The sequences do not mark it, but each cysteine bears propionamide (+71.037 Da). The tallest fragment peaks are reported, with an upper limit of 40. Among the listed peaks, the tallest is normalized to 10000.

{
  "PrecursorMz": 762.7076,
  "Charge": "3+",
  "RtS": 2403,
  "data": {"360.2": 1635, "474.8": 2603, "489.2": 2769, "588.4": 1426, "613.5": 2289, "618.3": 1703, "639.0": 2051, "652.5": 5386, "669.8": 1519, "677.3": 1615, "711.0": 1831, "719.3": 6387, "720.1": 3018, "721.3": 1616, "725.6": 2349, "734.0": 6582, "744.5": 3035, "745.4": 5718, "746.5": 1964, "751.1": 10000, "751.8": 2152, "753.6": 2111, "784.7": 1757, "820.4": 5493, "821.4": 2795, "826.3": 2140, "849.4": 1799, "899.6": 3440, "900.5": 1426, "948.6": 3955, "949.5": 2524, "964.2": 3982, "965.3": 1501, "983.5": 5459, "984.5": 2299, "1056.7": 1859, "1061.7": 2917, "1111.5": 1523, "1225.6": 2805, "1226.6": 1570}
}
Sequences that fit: {"IHENNLQVINQYTTEEGQR": "99%"}
PTMs: none
Molecular formula: C96H152N30O35
Monoisotopic mass: 2285.1036 Da
Matched intensity: 67%
Cleavages seen: 11 of 18
Order taken from the database: I1-Q7, G17-Q18
What each peak is:
y3 360.2
b8^2 474.8
y4 489.2
b10^2 588.4
y10^2 613.5
y5 618.3
b11^2 652.5
y11^2 669.8
y6 719.3
y6 M+1 720.1
b12^2 734.0
b13^2 784.7
y7 820.4
y7 M+1 821.4
b7 849.4
b15^2 899.6
b8 948.6
b8 M+1 949.5
b16^2 964.2
y8 983.5
y8 M+1 984.5
b18^2 1056.7
b9 1061.7
y9 1111.5
y10 1225.6
y10 M+1 1226.6

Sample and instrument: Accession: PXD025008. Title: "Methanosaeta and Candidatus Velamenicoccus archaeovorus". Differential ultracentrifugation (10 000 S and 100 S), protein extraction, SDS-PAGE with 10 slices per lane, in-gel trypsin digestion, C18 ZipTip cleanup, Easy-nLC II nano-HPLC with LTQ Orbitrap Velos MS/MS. Recorded for this sample: run type: fraction series; organism: Methanosaeta and Candidatus Velamenicoccus archaeovorus (enrichment culture); material: cells; medium: methanogenic medium with limonene as carbon source; fraction: gel slice 02. The peptides come from proteins digested with trypsin. Which instrument and fragmentation? LTQ Orbitrap Velos and CID. Fragment m/z values are accurate only to about 0.5.